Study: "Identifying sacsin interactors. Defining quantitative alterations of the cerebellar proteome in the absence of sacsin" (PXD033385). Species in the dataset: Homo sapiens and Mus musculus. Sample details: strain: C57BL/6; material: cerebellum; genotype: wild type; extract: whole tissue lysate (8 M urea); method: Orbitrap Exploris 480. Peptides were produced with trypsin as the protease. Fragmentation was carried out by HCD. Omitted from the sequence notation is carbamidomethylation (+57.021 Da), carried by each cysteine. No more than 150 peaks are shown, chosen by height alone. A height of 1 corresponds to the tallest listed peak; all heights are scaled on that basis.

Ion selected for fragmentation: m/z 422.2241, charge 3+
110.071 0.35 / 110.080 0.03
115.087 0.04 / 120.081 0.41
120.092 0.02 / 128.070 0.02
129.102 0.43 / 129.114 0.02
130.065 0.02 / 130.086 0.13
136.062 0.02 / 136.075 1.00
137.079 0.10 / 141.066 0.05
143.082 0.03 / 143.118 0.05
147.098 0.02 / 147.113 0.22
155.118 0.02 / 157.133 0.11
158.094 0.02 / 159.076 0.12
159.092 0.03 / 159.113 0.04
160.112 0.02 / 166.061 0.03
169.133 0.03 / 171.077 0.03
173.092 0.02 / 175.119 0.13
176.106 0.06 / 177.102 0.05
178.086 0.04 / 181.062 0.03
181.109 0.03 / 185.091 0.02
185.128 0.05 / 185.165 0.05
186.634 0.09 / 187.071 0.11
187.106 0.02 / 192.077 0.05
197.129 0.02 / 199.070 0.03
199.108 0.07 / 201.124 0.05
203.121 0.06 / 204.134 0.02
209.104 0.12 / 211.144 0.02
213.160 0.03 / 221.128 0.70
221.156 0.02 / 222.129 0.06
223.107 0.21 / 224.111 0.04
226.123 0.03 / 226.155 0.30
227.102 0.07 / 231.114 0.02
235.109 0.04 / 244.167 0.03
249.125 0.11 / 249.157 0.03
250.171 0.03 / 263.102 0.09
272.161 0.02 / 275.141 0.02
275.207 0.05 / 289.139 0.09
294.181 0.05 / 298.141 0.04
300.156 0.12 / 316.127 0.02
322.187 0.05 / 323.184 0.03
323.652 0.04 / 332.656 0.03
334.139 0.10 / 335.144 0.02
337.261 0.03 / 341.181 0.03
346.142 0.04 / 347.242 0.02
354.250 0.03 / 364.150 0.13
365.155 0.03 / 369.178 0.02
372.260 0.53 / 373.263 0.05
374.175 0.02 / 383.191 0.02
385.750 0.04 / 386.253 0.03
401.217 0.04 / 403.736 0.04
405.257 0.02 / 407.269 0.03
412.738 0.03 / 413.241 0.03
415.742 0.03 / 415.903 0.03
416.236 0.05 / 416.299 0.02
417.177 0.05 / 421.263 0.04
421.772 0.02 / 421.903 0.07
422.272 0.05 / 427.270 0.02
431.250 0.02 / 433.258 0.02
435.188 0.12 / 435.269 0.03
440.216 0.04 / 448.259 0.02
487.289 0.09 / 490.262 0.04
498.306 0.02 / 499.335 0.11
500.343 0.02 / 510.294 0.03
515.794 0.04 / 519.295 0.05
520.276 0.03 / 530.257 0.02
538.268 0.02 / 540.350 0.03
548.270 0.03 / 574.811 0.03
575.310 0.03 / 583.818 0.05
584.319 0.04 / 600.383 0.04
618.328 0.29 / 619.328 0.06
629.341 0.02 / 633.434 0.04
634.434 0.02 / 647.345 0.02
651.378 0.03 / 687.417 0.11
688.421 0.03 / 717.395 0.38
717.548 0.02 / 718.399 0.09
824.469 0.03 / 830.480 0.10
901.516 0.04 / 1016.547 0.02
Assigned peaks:
221.128  a2
372.260  y3
129.102  y1-H2O
120.081  imm(F)
717.395  y6
618.328  y5
147.113  y1
130.086  y1-NH3
364.150  b3
435.188  b4
300.156  internal DAI
249.125  b2
334.139  internal FDA
830.480  y7
718.399  y6 13C
186.634  y3++
487.289  y4
619.328  y5 13C
222.129  a2 13C
275.207  y2
373.263  y3 13C
417.177  b4-H2O
346.142  b3-H2O
901.516  y8
520.276  a5
548.270  b5
354.250  y3-H2O
365.155  b3 13C
341.181  internal DPK
415.742  y7++
1016.547  y9
530.257  b5-H2O
231.114  b2-H2O
335.144  internal FDA 13C
647.345  b6
Putative peptide: TFDAIVMDPKK
Posterior probability: 99%
Elemental formula: C57H93N13O17S
Monoisotopic mass: 1263.6533 Da
Intensity explained: 43%
Organism: Mus musculus
Neutral mass: 1263.650 Da